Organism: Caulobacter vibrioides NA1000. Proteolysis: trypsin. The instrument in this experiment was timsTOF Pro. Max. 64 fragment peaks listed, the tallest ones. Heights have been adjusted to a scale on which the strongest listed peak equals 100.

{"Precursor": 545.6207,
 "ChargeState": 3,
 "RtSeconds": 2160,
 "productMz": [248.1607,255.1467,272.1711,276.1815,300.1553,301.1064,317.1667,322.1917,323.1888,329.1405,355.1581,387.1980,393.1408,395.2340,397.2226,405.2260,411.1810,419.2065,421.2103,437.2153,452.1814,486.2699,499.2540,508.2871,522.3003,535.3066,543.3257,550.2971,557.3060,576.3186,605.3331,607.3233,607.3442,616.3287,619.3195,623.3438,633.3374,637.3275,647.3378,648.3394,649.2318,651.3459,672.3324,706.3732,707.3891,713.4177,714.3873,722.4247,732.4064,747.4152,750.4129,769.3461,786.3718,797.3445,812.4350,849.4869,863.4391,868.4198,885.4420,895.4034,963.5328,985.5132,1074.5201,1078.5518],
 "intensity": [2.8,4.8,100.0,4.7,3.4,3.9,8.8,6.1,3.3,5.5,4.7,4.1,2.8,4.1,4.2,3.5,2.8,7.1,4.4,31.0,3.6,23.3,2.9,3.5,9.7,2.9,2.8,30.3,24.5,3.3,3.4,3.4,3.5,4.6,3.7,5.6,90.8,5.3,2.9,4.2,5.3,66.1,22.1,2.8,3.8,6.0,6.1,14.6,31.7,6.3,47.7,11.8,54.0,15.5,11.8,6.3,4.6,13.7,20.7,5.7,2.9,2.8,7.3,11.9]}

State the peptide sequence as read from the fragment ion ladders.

Neutral precursor mass: 1633.840 Da, from m/z 545.6207 at charge 3+.

y ions in order from the C-terminus, measured from water plus a proton (19.018):
y2 272.1711: +253.1533 = perhaps P + R (order unknown)
y3 387.1980: +115.0269 = D
y4 486.2699: +99.0719 = V
y5 557.3060: +71.0361 = A
y6 672.3324: +115.0264 = D
y7 786.3718: +114.0394 = N
y8 885.4420: +99.0702 = V
Taking the last y ion from MH+ leaves 749.41 = an open gap

Starting from a proton (1.007), the b series reads from the N-terminus:
b? 322.1917: +321.1844 = an open gap
b? 437.2153: +115.0236 = D
b? 550.2971: +113.0818 = L/I
b? 651.3459: +101.0488 = T
b? 750.4129: +99.0670 = V
b? 849.4869: +99.0740 = V
b? 963.5328: +114.0459 = N
b? 1078.5518: +115.0190 = D

From these steps alone: [gap 321.1844]DLTVVNDAVD[gap 253.1533]. L stands for leucine or isoleucine, which have the same mass.

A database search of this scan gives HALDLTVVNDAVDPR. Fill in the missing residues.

321.1844: HAL, 321.180 by calculation
253.1533: PR, 253.154 by calculation
Calculated mass 1633.842 Da; observed 1633.840 Da.

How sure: 99%
Matched peaks: 272.17 -> y2, 387.20 -> y3, 486.27 -> y4, 557.31 -> y5, 672.33 -> y6, 786.37 -> y7, 885.44 -> y8, 322.19 -> b3, 437.22 -> b4, 550.30 -> b5, 651.35 -> b6, 750.41 -> b7, 849.49 -> b8, 963.53 -> b9, 1078.55 -> b10, 255.15 -> y2-NH3, 769.35 -> y7-NH3, 868.42 -> y8-NH3, 648.34 -> y12-H2O++, 419.21 -> b4-H2O, 633.34 -> b6-H2O, 317.17 -> b6-H2O++, 732.41 -> b7-H2O, 616.33 -> b12-NH3++, 522.30 -> a5, 722.42 -> a7, 300.16 -> internal ALD